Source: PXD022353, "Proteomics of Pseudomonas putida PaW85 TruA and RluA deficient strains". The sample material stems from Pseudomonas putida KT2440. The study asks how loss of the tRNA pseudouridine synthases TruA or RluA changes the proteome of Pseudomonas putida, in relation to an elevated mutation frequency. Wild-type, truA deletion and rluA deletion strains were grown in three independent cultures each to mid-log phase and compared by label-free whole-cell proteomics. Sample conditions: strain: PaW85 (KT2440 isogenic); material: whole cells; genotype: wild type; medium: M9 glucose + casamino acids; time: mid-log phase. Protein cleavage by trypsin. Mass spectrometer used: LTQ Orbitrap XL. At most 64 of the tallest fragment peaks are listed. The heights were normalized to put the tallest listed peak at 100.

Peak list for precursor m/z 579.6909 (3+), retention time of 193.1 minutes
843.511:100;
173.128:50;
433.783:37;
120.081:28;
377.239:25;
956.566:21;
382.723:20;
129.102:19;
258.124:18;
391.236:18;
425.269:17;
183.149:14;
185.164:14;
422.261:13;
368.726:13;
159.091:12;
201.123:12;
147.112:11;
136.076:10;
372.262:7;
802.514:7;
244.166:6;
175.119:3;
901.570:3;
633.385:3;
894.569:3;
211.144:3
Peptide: TRKPANLIPLMTLLR - 0.90
Chemical formula: C78H141N23O19S; Theoretical neutral mass: 1736.0495 Da; Precursor error: +0.8 ppm; Species: Pseudomonas putida; Measured neutral mass: 1736.051 Da
Explained peaks:
843.511:100 [y7];
173.128:50 [?];
433.783:37 [?];
120.081:28 [?];
377.239:25 [?];
956.566:21 [?];
382.723:20 [b7-NH3++];
129.102:19 [?];
258.124:18 [?];
391.236:18 [b7++];
425.269:17 [?];
183.149:14 [?];
185.164:14 [?];
422.261:13 [y7++];
368.726:13 [?];
159.091:12 [?];
201.123:12 [?];
147.112:11 [?];
136.076:10 [?];
372.262:7 [?];
802.514:7 [?];
244.166:6 [?];
175.119:3 [y1];
901.570:3 [?];
633.385:3 [y5];
894.569:3 [b8];
211.144:3 [?]